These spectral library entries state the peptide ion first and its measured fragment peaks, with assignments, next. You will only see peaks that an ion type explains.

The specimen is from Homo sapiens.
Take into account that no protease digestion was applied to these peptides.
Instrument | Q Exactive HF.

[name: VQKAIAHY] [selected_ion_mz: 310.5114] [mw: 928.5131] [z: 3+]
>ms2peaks
(72.081, 1000) (immonium V)
(84.081, 35) (immonium K-NH3)
(86.097, 71) (immonium L/I)
(110.072, 185) (immonium H)
(136.076, 131) (immonium Y)
(181.109, 32) (internal AH-CO)
(182.081, 52) (y1+)
(209.103, 107) (internal AH)
(228.135, 20) (b2+)
(319.140, 124) (y2+)
(390.177, 104) (y3+)
(503.260, 62) (y4+)
(574.299, 75) (y5+)
Confidence: 0.99

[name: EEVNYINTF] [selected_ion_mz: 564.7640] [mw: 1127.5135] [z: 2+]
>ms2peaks
(84.045, 224) (immonium E-H2O)
(86.097, 1000) (immonium L/I)
(87.056, 99) (immonium N)
(102.056, 115) (a1+)
(120.081, 964) (immonium F)
(136.076, 703) (immonium Y)
(166.087, 850) (y1+)
(214.119, 200) (internal VN)
(216.098, 340) (internal NT)
(228.135, 88) (internal IN)
(231.098, 224) (a2+)
(241.082, 179) (b2-H2O+)
(259.093, 215) (b2+)
(267.135, 385) (y2+)
(340.151, 110) (b3-H2O+)
(363.166, 445) (y3-H2O+)
(364.151, 106) (y3-NH3+)
(377.183, 187) (internal VNY)
(391.198, 132) (internal NYI)
(454.194, 134) (b4-H2O+)
(617.257, 354) (b5-H2O+)
(635.267, 244) (b5+)
Confidence: 0.99